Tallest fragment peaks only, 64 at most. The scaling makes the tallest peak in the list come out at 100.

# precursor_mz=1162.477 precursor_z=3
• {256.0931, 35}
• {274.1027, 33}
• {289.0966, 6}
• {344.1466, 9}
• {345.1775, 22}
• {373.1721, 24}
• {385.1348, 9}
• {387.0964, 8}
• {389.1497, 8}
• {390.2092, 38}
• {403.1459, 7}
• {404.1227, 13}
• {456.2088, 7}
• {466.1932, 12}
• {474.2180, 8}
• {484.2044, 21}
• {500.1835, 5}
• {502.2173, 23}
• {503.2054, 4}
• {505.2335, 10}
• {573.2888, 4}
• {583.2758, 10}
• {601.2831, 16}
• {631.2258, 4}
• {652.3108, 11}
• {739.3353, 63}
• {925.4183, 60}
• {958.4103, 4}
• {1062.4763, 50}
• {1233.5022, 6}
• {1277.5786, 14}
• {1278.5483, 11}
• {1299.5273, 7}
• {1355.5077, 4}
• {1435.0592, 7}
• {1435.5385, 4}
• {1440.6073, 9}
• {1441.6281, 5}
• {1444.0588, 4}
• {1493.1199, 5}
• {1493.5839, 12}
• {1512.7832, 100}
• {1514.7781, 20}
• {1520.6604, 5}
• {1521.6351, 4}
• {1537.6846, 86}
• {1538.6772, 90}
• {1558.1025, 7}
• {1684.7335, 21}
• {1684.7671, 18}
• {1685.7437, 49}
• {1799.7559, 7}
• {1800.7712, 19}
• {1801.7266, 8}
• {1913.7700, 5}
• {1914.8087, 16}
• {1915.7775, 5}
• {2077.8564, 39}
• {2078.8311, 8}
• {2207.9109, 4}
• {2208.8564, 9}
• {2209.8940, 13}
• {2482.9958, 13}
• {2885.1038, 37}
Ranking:
- GTDVEVC(+57.02)QDC(+57.02)LMYDDFPYNTHWSFDNTR (0.99)
Modified residues: carbamidomethylation on C7 and carbamidomethylation on C10
Molecular formula: C150H209N39O52S3
Share of listed intensity explained: 67%
Protein: NAD-dependent epimerase/dehydratase domain-containing protein (SMACR_07303, A0A8S8ZPY3)
Residues: 317-344
Species: Sordaria macrospora
Assignments: 256.0931 is b3-H2O, 274.1027 is b3, 289.0966 is internal C(+57.02)Q, 344.1466 is internal DVE, 345.1775 is a4, 373.1721 is b4, 389.1497 is internal EVC(+57.02), 390.2092 is y3, 404.1227 is internal C(+57.02)QD, 474.2180 is a5, 484.2044 is b5-H2O, 502.2173 is b5, 505.2335 is y4, 573.2888 is a6, 583.2758 is b6-H2O, 601.2831 is b6, 652.3108 is y5, 739.3353 is y6, 925.4183 is y7, 1062.4763 is y8, 1277.5786 is y10, 1440.6073 is y11, 1520.6604 is y12-NH3, 1537.6846 is y12, 1538.6772 is y12 M+1, 1684.7335 is y13, 1799.7559 is y14, 1914.8087 is y15, 2077.8564 is y16, 2208.8564 is b18, 2885.1038 is y22

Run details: The sample was obtained from Sordaria macrospora. Sample conditions: strain: R19027 (wild type); genotype: wild type; genome: PRJNA391581; material: mycelium; time: 7 days; medium: BMM liquid medium; method: trypsin digestion, pH 8. The peptides come from proteins digested with trypsin.